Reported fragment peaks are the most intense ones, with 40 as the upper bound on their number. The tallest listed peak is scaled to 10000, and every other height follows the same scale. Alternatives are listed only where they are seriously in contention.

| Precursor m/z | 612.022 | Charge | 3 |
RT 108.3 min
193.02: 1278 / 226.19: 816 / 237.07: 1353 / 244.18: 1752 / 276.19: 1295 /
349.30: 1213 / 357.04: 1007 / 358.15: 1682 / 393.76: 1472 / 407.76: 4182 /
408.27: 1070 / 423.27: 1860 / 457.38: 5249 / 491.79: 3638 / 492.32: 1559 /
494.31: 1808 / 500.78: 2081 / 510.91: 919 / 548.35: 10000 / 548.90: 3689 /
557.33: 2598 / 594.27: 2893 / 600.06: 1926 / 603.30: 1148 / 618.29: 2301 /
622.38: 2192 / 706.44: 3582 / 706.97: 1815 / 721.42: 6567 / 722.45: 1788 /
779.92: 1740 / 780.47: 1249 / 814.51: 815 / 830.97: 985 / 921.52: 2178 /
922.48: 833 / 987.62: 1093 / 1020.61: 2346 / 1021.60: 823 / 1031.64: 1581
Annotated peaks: 276.19: y2 +TR | 423.27: y3 +F | 494.31: y4 +A | 622.38: y5 +Q | 721.42: y6 +V | 921.52: y8 +SL | 1020.61: y9 +V | 510.91: y9 2+ | 618.29: b4 | 814.51: b6 +PV | 407.76: b6 2+ | 457.38: b7 2+ +V | 500.78: b8 2+ +S | 557.33: b9 2+ +L | 706.44: b12 2+ +VQA | 779.92: b13 2+ +F | 830.97: b14 2+ +T | 600.06: y11-H2O 2+ | 491.79: b8-H2O 2+ | 548.35: b9-H2O 2+ | 722.45: y6 13C | 922.48: y8 13C | 1021.60: y9 13C
Ranked matches:
1. (tmtpro)-GAANPVVSLVQAFTR, 99%
PTMs: a TMTpro tag on the N-terminus
Chemical formula: C76[13C]7H137N21[15N]2O23
Calculated mass: 1833.0433 Da
Share of listed intensity explained: 70%
Bonds covered: 10 of 14
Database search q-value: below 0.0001
Protein: 3-carboxy-cis,cis-muconate cycloisomerase (KY5_6723, A0A291QJ53)
Position in protein: 80-94
Precursor neutral mass: 1833.044 Da
Residues the ladder does not order: G1-N4, P5-V6

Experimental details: Material from Streptomyces formicae was analysed. Conditions of this sample: material: whole-cell biomass; medium: SFM agar; time: 5 days growth. Peptides were produced with trypsin as the protease. Acquisition details: instrument Orbitrap Eclipse, fragmentation CID. MS2 resolution: low (0.5 m/z tolerance).